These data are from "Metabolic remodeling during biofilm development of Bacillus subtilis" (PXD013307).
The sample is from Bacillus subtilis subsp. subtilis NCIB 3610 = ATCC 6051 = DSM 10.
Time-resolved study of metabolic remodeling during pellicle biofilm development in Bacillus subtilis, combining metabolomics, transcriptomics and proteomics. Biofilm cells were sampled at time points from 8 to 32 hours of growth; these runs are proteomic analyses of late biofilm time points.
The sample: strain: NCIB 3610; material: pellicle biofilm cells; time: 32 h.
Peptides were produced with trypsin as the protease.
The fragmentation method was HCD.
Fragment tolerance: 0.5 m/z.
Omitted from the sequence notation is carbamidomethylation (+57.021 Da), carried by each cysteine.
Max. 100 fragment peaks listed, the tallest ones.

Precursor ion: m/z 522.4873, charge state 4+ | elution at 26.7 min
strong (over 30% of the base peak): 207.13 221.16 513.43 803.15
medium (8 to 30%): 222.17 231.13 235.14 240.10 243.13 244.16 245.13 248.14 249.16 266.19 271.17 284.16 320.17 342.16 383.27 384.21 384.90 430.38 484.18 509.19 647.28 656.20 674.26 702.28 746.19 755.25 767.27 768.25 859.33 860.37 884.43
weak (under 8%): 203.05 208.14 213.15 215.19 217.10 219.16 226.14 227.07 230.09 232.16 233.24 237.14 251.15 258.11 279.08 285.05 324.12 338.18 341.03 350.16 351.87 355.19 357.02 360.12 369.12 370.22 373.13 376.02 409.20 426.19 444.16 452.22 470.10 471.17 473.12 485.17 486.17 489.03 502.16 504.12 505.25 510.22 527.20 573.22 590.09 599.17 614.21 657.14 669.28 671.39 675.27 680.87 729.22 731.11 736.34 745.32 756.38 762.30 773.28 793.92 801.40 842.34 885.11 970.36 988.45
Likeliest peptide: TFAYDEDEKEPDYTVHK
Certainty: 0.99
Modifications: none; Theoretical neutral mass: 2085.9167 Da; Error: +1.6 ppm; Intensity explained: 33%; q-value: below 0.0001; Organism: Bacillus subtilis; Measured neutral mass: 2085.920 Da; Order not shown by the fragments: T1-F2, D5-K9, H16-K17
What each peak is:
mz,ion
221.16,a(2)
803.15,y(13)++
249.16,b(2)
859.33,y(7)
284.16,y(2)
430.38,y(7)++
484.18,y(4)
647.28,y(5)
860.37,y(7) isotope
266.19,y(2)-H2O
231.13,b(2)-H2O
383.27,y(3)
320.17,b(3)
884.43,y(14)++
988.45,y(8)
762.30,y(6)
485.17,y(4) isotope